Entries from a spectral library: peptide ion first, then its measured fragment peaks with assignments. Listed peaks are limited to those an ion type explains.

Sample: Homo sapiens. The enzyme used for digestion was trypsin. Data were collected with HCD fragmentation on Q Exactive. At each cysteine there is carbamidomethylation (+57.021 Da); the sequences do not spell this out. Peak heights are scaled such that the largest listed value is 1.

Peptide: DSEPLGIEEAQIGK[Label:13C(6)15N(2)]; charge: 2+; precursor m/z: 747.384
102.055|0.70 = E immonium
137.116|0.64 = y1-H2O
155.127|0.39 = y1
175.073|0.25 = a2
185.055|0.33 = b2-H2O
203.066|0.22 = b2
212.148|1.00 = y2
268.165|0.45 = int. PLG
314.097|0.36 = b3-H2O
325.230|0.28 = y3
524.328|0.27 = y5
581.831|0.48 = y11++
653.372|0.24 = y6
782.410|0.71 = y7
895.488|0.18 = y8
952.516|0.94 = y9
1065.596|0.25 = y10
1162.659|0.47 = y11
Estimated confidence: 99%